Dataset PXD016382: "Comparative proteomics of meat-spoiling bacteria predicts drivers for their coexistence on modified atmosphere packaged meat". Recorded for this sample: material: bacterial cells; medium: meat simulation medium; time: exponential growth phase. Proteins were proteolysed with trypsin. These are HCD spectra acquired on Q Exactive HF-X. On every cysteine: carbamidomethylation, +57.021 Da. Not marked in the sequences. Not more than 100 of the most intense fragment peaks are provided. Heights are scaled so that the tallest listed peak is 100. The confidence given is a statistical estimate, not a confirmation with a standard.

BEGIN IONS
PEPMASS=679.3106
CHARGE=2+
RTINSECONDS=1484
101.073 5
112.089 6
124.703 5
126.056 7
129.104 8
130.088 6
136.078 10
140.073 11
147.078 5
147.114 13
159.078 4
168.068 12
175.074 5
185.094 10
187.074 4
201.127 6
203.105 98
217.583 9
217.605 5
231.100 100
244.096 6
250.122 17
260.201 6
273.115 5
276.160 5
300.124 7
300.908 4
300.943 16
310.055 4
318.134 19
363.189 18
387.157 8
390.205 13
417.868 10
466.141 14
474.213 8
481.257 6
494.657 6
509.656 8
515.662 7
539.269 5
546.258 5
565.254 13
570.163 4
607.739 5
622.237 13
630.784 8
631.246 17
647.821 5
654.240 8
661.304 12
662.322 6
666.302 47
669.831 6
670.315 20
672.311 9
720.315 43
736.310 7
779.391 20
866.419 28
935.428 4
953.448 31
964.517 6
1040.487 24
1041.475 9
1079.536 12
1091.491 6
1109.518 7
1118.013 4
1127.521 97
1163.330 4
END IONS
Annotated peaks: 147.114 y(1), 276.160 y(2), 363.189 y(3), 565.254 y(5), 666.302 y(6), 779.391 y(7), 866.419 y(8), 953.448 y(9), 1040.487 y(10), 1127.521 y(11), 231.100 b(2), 318.134 b(3), 129.104 y(1)-H2O, 130.088 y(1)-NH3, 1109.518 y(11)-H2O, 300.124 b(3)-H2O, 387.157 b(4)-H2O, 203.105 a(2), 147.078 internal SS-CO, 175.074 internal SS, 201.127 internal SI
Peptide: TESSSSITSDSEK
Estimated confidence: confident, 99%
Other candidates: nothing close
Modifications: none | Mass error: +12.8 ppm | Bond coverage: 10 of 12 | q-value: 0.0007 | Protein match: Lipoprotein (RAK27_04795, A0AAW9K3Z5) | Measured neutral mass: 1356.607 Da